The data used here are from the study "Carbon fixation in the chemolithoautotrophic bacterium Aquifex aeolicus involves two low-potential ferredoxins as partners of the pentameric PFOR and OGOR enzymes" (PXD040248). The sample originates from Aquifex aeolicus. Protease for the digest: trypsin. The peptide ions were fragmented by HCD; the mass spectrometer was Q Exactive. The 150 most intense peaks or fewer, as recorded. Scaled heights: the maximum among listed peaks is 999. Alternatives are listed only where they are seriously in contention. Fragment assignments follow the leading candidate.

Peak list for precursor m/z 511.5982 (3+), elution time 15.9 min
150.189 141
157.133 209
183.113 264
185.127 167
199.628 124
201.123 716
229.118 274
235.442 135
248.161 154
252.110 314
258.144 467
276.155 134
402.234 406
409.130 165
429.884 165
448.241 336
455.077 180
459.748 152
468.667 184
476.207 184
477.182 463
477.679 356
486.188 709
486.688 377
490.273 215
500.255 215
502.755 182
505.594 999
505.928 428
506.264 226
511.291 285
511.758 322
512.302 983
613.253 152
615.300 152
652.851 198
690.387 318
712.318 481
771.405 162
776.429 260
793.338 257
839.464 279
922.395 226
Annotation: 201.123: a2; 229.118: b2; 258.144: y2-H2O; 276.155: y2; 402.234: y7 2+; 448.241: y4; 459.748: y8 2+; 505.594: precursor-H2O 3+; 505.928: precursor-H2O 3+ M+1; 506.264: precursor-H2O 3+ M+2; 615.300: b5; 690.387: y6; 712.318: b6-H2O
Top candidate: EVKEEDINKTAEK
Conf.: 99%
Competing matches: n/a
Precursor error: -0.1 ppm
Cleavages seen: 6 of 12
Protein: Methyltransferase regulatory domain-containing protein (aq_1085, O67177)
Protein's organism: Aquifex aeolicus
Order taken from the database: E1-V2, K3-E5, N8-K9, T10-A11, E12-K13